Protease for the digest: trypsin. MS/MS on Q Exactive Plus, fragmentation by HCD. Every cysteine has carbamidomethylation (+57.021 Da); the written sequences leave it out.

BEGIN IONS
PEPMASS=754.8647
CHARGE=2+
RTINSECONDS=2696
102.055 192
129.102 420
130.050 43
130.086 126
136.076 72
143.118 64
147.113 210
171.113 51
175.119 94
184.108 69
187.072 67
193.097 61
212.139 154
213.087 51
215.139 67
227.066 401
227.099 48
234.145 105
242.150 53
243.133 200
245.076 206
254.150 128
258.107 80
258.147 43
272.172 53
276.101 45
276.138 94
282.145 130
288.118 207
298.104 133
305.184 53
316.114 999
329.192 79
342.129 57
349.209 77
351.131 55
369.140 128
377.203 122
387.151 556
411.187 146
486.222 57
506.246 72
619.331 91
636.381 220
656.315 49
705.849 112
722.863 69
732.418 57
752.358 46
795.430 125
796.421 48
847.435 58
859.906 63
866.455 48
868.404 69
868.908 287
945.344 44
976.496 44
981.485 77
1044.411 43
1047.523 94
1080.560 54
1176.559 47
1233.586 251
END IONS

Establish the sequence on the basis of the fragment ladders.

The 2+ precursor at m/z 754.8647 corresponds to a neutral mass of 1507.715 Da.

The y ladder begins at 19.018 (water plus a proton) and is read from the C-terminus:
y1 147.113: +128.095 = K
y3 377.203: +230.090 = a gap that fits E + T, or M + V (order open)
y4 506.246: +129.043 = E
y5 619.331: +113.085 = L/I
y6 732.418: +113.087 = L/I
y7 847.435: +115.017 = D
y8 976.496: +129.061 = E
y9 1047.523: +71.027 = A
y10 1176.559: +129.036 = E
Final y -> MH+: 332.16 = residues not identified by this step

Partial sequence: (332.16 Da)EAEDLLE(230.090 Da)K. Each L may be isoleucine.

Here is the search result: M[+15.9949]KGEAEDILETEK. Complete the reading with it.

- M[+15.9949]KG: calculated 332.152, observed 332.16
- TE: calculated 230.090, observed 230.090
Whole peptide: calculated 1507.708 Da, measured 1507.715.

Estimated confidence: firm, 99%
Assigned peaks: 147.113 -> y(1) | 377.203 -> y(3) | 506.246 -> y(4) | 619.331 -> y(5) | 732.418 -> y(6) | 847.435 -> y(7) | 976.496 -> y(8) | 1047.523 -> y(9) | 1176.559 -> y(10) | 276.138 -> b(2) | 129.102 -> y(1)-H2O | 130.086 -> y(1)-NH3 | 258.147 -> y(2)-H2O | 212.139 -> b(2)-CH4SO | 722.863 -> precursor-CH4SO++ | 102.055 -> imm E